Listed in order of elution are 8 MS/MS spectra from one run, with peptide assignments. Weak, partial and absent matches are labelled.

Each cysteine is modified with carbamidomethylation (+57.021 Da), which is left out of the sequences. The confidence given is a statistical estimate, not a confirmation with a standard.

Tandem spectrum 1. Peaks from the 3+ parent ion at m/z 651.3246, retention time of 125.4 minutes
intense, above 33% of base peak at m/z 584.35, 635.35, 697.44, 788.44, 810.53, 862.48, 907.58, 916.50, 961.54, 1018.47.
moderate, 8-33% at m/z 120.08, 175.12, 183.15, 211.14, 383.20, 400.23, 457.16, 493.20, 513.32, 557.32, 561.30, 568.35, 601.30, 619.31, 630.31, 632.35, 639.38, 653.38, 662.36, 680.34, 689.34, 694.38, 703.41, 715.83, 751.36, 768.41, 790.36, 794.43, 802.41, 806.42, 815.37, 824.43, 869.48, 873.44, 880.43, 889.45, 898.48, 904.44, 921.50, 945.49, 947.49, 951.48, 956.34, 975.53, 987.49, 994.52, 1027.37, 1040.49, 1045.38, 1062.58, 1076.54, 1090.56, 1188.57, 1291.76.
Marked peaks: y1 (175.12), y3 (400.23), y4 (513.32), y5 (584.35), y6 (697.44), y7 (810.53), y8 (907.58), b11 (1045.38), y3-NH3 (383.20), b10-H2O (956.34), b11-H2O (1027.37), PDED internal (457.16)
Assignment: AAGCPDEDASAPLLALPQR
Reliability: 90%
Explained intensity: 34%
Source protein: Signal recognition particle subunit SRP68 (BN1205_076480, A0A0F7UWW5)
Protein's organism: Toxoplasma gondii
Precursor neutral mass: 1950.952 Da
Stretches of unproven order: A1-A11, P17-Q18

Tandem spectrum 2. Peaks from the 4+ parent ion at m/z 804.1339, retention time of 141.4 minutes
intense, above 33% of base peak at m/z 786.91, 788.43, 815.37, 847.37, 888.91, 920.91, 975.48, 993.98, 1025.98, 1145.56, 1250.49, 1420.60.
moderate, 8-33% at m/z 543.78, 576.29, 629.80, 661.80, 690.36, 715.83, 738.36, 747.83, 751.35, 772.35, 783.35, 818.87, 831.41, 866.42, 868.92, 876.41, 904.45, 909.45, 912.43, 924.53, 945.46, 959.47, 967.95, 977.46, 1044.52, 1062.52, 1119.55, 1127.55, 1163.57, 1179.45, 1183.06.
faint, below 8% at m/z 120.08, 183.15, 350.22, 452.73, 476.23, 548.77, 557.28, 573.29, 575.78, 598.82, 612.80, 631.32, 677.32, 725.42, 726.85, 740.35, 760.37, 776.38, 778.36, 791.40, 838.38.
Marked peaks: y9++ (575.78), y11++ (661.80), y13++ (747.83), y14++ (783.35), y15++ (818.87), y16++ (847.37), y17++ (920.91), y18++ (977.46), y19++ (1025.98), b3 (350.22), b6 (690.36), b8 (904.45), b8++ (452.73), b9 (975.48), b10 (1062.52), b11 (1163.57), y9-CH4SO++ (543.78), y11-CH4SO++ (629.80), y12-NH3 (1420.60), y13-CH4SO++ (715.83), y14-CH4SO++ (751.35), y16-CH4SO++ (815.37), y16-H2O++ (838.38), y17-CH4SO++ (888.91), y19-CH4SO++ (993.98), b10-H2O (1044.52), b11-H2O (1145.56), b11-H2O++ (573.29), immonium F (120.08)
Assignment: VLHPDQVDASTPLFGAAGDGDCDRNM[+15.9949]ILGR
Reliability: 90%
Explained intensity: 67%
Source protein: phosphoglucomutase (alpha-D-glucose-1,6-bisphosphate-dependent) (BN1205_033350, A0A0F7USE7)
Protein's organism: Toxoplasma gondii
Precursor neutral mass: 3212.506 Da
Stretches of unproven order: V1-H3, P4-Q6, V7-D8, G18-D19, G20-D21, C22-R30

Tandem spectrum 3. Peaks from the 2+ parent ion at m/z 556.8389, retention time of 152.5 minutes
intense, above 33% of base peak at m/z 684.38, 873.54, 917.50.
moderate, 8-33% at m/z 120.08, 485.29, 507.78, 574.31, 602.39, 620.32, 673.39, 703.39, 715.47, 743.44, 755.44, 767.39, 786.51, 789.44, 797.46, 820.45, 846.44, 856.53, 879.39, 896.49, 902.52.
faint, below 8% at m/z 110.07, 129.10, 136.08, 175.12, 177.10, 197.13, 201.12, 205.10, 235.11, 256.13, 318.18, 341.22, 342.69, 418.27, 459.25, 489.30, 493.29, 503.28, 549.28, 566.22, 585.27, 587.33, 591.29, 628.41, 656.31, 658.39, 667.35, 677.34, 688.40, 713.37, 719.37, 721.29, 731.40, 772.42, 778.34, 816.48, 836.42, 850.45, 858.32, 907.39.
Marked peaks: y4 (418.27), y5 (489.30), y6 (602.39), y7 (715.47), y8 (786.51), y9 (873.54), y1-H2O (129.10), y2-NH3 (201.12)
Assignment: AAPSALLASLAK
Reliability: 99%
Explained intensity: 17%
Precursor neutral mass: 1111.663 Da
Stretches of unproven order: A1-P3, S9-K12

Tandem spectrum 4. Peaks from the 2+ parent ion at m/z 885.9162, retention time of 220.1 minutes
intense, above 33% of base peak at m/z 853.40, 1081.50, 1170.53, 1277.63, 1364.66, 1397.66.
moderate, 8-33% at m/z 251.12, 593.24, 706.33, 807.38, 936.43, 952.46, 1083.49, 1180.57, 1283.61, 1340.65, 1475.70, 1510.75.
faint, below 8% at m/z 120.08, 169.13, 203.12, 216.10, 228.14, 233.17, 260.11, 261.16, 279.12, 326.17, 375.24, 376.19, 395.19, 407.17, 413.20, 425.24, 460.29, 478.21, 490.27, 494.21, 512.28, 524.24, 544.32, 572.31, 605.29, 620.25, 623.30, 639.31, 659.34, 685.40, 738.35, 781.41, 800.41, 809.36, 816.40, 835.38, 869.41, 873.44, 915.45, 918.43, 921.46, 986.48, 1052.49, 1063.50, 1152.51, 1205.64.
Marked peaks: y4 (478.21), y5 (593.24), y6 (706.33), y7 (853.40), y8 (952.46), y9 (1081.50), y10 (1180.57), y11 (1277.63), y11++ (639.31), y12 (1364.66), b2 (279.12), b3 (407.17), b4 (494.21), y7-H2O (835.38), y9-H2O (1063.50), y13-NH3 (1475.70), y13-NH3++ (738.35), a2 (251.12), QS internal (216.10), FI-CO internal (233.17), MQ internal (260.11), FI internal (261.16), PVE internal (326.17), EVF internal (376.19), SPVE internal (413.20), PVEV internal (425.24), PVEVF internal (572.31), immonium F (120.08)
Assignment: FMQSPVEVFIDDESK
Reliability: 99%
Explained intensity: 51%
Source protein: RNA helicase (BN1205_037430, B9Q0C6)
Protein's organism: Toxoplasma gondii
Precursor neutral mass: 1769.818 Da
Stretches of unproven order: F1-M2, D12-K15

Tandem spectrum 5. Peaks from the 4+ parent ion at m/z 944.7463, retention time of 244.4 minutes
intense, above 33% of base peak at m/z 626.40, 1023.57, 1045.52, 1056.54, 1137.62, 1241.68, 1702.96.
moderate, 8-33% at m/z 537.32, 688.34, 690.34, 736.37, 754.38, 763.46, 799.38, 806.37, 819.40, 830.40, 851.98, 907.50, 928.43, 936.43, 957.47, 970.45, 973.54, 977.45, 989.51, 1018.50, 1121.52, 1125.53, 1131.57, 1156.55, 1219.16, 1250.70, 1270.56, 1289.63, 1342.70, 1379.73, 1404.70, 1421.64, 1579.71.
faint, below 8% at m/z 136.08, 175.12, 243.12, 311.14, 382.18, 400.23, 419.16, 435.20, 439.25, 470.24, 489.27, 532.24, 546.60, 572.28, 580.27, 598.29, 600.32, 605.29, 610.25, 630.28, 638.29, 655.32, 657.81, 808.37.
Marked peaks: y1 (175.12), y5 (626.40), y6 (763.46), y8 (1023.57), y9 (1137.62), y10 (1250.70), y11 (1379.73), y14 (1702.96), y14++ (851.98), b5 (470.24), b6 (598.29), b7 (655.32), b8 (754.38), b10 (970.45), y15-NH3++ (907.50), b3-NH3 (311.14), b4-NH3 (382.18), b7-NH3 (638.29), b8-H2O (736.37), immonium Y (136.08)
Assignment: QQAAAQGVSEQELYGASLNQPILELNPYHPIIQR
Reliability: 90%
Explained intensity: 41%
Precursor neutral mass: 3774.956 Da
Stretches of unproven order: Q1-A5, S9-E10, Q11-Q20, P21-L23, P27-Y28, P30-Q33

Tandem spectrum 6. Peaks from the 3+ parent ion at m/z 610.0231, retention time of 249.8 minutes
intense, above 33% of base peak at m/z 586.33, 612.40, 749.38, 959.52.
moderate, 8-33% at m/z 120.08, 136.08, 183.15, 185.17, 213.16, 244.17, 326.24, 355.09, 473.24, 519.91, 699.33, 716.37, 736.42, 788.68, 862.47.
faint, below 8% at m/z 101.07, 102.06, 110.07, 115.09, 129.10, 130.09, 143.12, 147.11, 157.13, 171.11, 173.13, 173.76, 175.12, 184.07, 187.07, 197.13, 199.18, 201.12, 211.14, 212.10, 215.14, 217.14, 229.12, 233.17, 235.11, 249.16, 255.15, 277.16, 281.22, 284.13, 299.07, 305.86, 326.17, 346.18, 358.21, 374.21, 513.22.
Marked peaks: y1 (147.11), y2 (244.17), y3 (358.21), y6 (749.38), y7 (862.47), y8 (959.52), b2 (213.16), b3 (326.24), y1-H2O (129.10), y1-NH3 (130.09), a2 (185.17), PL-CO internal (183.15), LD-CO internal (201.12), PL internal (211.14), NP internal (212.10), LD internal (229.12), LY-CO internal (249.16), LY internal (277.16), PLY internal (374.21), PLYLDN internal (716.37), immonium E (102.06), immonium Y (136.08)
Assignment: VLLVLETTPLYLDNPK
Reliability: 99%
Explained intensity: 49%
Source protein: Rhoptry neck protein RON3 (BN1205_064400, V4YW47)
Protein's organism: Toxoplasma gondii
Precursor neutral mass: 1827.047 Da
Stretches of unproven order: V1-L2, V4-T8, Y11-D13

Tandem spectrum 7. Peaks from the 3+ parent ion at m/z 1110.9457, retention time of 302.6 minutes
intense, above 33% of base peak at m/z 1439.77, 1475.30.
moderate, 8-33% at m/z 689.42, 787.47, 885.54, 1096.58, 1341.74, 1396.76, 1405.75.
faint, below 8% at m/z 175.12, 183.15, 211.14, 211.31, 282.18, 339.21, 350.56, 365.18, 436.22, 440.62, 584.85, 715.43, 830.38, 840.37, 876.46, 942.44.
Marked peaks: y1 (175.12), y12++ (689.42), y14++ (787.47), y16++ (885.54), y27++ (1439.77), y28++ (1475.30), b4-NH3 (365.18), b5-NH3 (436.22), b9-NH3 (830.38), PL-CO internal (183.15), PL internal (211.14), PLA internal (282.18)
Assignment: GNPLASGSYNVLSEATPVPVPLPTSLLVRPER
Reliability: 60%
Precursor neutral mass: 3329.815 Da

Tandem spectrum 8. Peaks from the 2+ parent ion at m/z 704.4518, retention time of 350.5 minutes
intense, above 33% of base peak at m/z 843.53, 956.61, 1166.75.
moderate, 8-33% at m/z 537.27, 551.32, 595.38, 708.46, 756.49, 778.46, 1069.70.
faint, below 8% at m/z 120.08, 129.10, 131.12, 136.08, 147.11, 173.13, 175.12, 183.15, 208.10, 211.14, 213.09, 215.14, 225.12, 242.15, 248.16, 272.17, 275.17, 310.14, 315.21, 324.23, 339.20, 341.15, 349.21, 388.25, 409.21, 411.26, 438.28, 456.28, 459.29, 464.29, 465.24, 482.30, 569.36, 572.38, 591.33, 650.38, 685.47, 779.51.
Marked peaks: y1 (147.11), y3 (275.17), y4 (388.25), y5 (459.29), y6 (572.38), y7 (685.47), y8 (756.49), y9 (843.53), y10 (956.61), y11 (1069.70), y12 (1166.75), b2 (242.15), b3 (339.20), y1-H2O (129.10), b2-NH3 (225.12), PL-CO internal (183.15), PL internal (211.14), PLL internal (324.23), PLLS internal (411.26), PLLSA internal (482.30), PLLSAL internal (595.38)
Assignment: LQPLLSALLALGAK
Reliability: 99%
Explained intensity: 75%
Source protein: Putative transmembrane protein (BN1205_054570, V4ZBY1)
Protein's organism: Toxoplasma gondii
Precursor neutral mass: 1406.889 Da
Stretches of unproven order: L1-Q2, G12-A13

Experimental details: The study covers Homo sapiens and Toxoplasma gondii RH. The study tests whether the transcription factors AP2XII-1 and AP2XI-2 repress merozoite genes in Toxoplasma tachyzoites. Human fibroblasts were infected with an RH strain in which both factors carry auxin-inducible degrons. The cells were treated with indole-3-acetic acid for 24, 32 or 48 h or mock-treated, and whole-proteome changes were measured in three biological replicates per condition. Recorded for this sample: strain: RH AP2XII-1 mAID / AP2XI-2 mAID; material: infected human foreskin fibroblast cells; genotype: AP2XII-1 and AP2XI-2 conditional double knockdown (auxin-inducible degron); treatment: indole-3-acetic acid (AP2 depletion); time: 48 h; medium: DMEM with 10% fetal bovine serum. The digesting enzyme was trypsin. Acquired on Q Exactive HF.